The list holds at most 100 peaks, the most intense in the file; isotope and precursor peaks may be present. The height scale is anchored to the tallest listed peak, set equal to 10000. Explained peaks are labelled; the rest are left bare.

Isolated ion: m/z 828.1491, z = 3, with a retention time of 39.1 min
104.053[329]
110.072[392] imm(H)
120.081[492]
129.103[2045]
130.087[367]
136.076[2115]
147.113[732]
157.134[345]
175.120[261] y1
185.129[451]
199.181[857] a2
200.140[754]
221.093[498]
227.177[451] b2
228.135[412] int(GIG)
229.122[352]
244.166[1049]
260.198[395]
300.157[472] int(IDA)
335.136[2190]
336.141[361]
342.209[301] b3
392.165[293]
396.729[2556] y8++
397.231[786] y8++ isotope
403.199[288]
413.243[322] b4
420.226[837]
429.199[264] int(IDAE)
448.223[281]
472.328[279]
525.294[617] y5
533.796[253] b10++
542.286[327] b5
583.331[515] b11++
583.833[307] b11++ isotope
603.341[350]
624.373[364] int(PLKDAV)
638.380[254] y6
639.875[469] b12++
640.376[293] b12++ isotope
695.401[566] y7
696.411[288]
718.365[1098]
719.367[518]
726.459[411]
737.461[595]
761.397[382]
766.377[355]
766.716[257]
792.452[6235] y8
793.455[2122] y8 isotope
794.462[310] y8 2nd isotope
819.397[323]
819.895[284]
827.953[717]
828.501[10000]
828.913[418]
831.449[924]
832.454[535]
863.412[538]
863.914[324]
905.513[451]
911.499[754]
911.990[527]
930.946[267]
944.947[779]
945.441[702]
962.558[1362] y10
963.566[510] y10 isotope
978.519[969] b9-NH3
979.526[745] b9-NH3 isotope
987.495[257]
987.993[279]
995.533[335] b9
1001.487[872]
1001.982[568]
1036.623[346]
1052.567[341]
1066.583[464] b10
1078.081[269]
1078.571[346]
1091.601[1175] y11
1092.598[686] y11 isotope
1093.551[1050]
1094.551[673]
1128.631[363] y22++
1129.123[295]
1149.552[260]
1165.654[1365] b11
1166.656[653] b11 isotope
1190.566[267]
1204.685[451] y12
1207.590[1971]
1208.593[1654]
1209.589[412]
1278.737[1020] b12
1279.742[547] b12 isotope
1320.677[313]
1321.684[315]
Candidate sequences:
1. LIDAEPLKDAVLIEGLPGIGHVGR, probability 99%
Theoretical neutral mass: 2481.3955 Da
Precursor error: +12.1 ppm
Intensity explained: 39%
Backbone bonds with an ion: 15 of 23
Protein: Proteasome assembly chaperone family protein (MMP1611, Q6LWU3)
Measured neutral mass: 2481.425 Da
Apparently also in the isolation window: YGNINDFIDDDLIK/2 at m/z 827.91, with 147.113 -> y1, 221.093 -> b2, 260.198 -> y2, 335.136 -> b3, 448.223 -> b4, 603.341 -> y5, 718.365 -> y6, 831.449 -> y7, 1093.551 -> y9, 1207.590 -> y10, 1320.677 -> y11

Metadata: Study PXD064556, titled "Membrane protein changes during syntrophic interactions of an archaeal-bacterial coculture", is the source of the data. The study's record names Nitratidesulfovibrio vulgaris str. Hildenborough and Methanococcus maripaludis S2. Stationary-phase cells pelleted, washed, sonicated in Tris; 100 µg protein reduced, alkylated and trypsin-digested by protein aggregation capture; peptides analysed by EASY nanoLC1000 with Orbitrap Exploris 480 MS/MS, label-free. Sample details: material: whole cells; medium: CCMA medium, anaerobic, 37 °C; time: stationary phase. Proteins were subjected to digestion with trypsin. Peptides were fragmented with HCD and the spectra were recorded on Orbitrap Exploris 480.